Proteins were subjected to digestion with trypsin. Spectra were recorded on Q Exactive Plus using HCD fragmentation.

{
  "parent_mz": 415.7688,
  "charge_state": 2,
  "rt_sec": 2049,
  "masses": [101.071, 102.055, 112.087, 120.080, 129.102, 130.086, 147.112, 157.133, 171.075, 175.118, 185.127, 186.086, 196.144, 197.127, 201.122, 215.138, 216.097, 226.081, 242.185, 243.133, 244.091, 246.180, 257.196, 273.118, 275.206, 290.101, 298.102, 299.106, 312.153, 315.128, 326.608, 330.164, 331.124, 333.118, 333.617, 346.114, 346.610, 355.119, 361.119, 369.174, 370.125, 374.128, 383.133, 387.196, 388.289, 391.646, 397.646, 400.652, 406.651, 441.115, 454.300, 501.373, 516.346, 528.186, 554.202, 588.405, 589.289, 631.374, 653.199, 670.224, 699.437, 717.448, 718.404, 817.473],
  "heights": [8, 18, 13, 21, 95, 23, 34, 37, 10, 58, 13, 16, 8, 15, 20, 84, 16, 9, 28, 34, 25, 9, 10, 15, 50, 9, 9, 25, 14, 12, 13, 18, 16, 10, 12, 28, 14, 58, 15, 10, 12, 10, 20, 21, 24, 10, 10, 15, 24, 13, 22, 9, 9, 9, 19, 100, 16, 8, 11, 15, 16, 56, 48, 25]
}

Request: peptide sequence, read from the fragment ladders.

The precursor appears at m/z 415.7688 with charge 2+; its neutral mass is 829.523 Da.

y fragments, read from the C-terminus, starting with one water and one proton (19.018):
y1 147.112: +128.094 = K
y2 275.206: +128.094 = K
y3 388.289: +113.083 = L/I
y4 501.373: +113.084 = L/I
y5 588.405: +87.032 = S
y6 717.448: +129.043 = E
From the last y ion to the intact peptide (MH+): 113.08 = L/I

From a start of one proton (1.007), the b ions read from the N-terminal end:
b2 243.133: +242.126 = a gap that could be E + L/I, or K + N
b3 330.164: +87.031 = S

Answer: the peptide is LESLIKK, with calculated mass 829.527 Da. These steps cannot tell L from I.

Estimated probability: 0.95
Ions assigned: E immonium at 102.055, y1-H2O at 129.102, y1-NH3 at 130.086, y1 at 147.112, a2 at 215.138, b2 at 243.133, y2-H2O at 257.196, y2 at 275.206, b3-H2O at 312.153, b3 at 330.164, y3 at 388.289, y4 at 501.373, y5 at 588.405, y6-H2O at 699.437, y6 at 717.448